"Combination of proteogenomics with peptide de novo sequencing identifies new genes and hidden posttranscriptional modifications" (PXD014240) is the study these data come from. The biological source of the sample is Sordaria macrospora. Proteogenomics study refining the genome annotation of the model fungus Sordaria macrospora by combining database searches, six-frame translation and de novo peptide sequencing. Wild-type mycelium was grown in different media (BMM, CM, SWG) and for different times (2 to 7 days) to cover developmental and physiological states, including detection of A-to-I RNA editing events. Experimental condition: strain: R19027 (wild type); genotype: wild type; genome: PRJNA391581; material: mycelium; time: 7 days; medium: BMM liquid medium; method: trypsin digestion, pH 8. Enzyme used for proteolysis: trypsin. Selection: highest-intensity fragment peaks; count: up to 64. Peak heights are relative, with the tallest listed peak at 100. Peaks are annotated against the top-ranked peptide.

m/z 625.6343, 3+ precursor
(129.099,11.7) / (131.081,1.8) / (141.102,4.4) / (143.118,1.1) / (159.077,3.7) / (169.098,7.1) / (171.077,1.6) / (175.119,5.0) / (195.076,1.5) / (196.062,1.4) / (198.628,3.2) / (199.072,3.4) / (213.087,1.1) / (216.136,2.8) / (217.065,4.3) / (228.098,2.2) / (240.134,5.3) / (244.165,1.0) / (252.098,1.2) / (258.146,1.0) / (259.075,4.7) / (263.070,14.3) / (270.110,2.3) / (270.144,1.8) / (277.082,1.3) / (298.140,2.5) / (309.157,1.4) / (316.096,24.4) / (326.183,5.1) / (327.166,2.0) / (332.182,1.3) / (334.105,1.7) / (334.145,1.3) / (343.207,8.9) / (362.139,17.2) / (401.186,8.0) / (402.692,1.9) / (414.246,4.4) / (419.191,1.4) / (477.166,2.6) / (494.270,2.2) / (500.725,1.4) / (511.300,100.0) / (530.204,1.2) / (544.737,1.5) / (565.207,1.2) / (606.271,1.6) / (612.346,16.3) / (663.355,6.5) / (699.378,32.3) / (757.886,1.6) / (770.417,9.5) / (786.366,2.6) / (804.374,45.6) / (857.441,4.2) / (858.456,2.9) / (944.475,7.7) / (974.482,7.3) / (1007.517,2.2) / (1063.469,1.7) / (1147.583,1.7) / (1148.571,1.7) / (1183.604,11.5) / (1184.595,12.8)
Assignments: y1 at 175.119, y3 at 343.207, y4 at 414.246, y5 at 511.300, y6 at 612.346, y7 at 699.378, y8 at 770.417, y9 at 857.441, y10 at 944.475, y13 at 1183.604, b2 at 263.070, b3 at 362.139, b4 at 477.166, y3-NH3 at 326.183, y5-NH3 at 494.270, b2-CH4SO at 199.072, b3-CH4SO at 298.140, b10-H2O^2+ at 500.725, b11-NH3^2+ at 544.737, a3 at 334.145, internal AS-CO at 131.081, internal PA-CO at 141.102, internal AS at 159.077, internal PA at 169.098, internal SK at 216.136, internal PAA at 240.134, internal TPA at 270.144, internal PAAS at 327.166
Candidate: M[Oxidation]DVDSKPAASSASTPAPAR, probability 99%
Modifications: oxidation on M1
Monoisotopic mass: 1873.8840 Da
Share of listed intensity explained: 62%
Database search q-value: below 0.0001
Protein's organism: Sordaria macrospora
Observed mass: 1873.881 Da
Residues the ladder does not order: M1-D2, S5-K6, P7-A9, P17-A18
Probable second peptide in the scan: EM[Oxidation]GLPTSDEQK [z=2] - b3 at 334.105, y5 at 606.271, y7 at 804.374, y9 at 974.482